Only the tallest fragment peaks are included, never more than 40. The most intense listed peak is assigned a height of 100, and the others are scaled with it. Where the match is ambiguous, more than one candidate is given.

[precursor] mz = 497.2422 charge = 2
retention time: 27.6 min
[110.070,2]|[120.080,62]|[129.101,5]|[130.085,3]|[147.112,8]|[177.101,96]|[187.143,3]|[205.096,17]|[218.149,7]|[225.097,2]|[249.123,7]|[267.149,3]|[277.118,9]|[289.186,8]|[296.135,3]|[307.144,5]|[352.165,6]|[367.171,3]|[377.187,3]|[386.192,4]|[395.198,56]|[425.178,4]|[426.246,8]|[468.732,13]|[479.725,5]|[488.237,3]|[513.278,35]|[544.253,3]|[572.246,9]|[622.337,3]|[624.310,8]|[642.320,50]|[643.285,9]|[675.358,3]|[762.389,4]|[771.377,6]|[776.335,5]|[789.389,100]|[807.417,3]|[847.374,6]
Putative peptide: GFFESHAAK (very high)
PTMs: none
Formula: C46H64N12O13
Monoisotopic mass: 992.4716 Da
Matched intensity: 91%
Backbone bonds with an ion: 8 of 8
Ions assigned: Imm-H = 110.070, Imm-F = 120.080, y1-H2O = 129.101, y1-NH3 = 130.085, y1 = 147.112, a2 = 177.101, b2 = 205.096, y2 = 218.149, int. SH = 225.097, int. FE-CO = 249.123, int. FE = 277.118, y3 = 289.186, int. SHA = 296.135, b3 = 352.165, int. SHAA = 367.171, y7-H2O²⁺ = 386.192, y7²⁺ = 395.198, int. ESHA = 425.178, y4 = 426.246, y8²⁺ = 468.732, precursor-H2O²⁺ = 488.237, y5 = 513.278, y6-H2O = 624.310, y6 = 642.320, y7-H2O = 771.377, b7 = 776.335, y7 = 789.389, b8 = 847.374

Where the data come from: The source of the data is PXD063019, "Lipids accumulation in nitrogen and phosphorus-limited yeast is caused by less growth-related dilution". The study's record names Yarrowia lipolytica and Rhodotorula toruloides. The sample: strain: IFO0880; material: cells; method: label-free data-dependent acquisition, Orbitrap Fusion Lumos. The protease used was trypsin. Precursors were fragmented using HCD.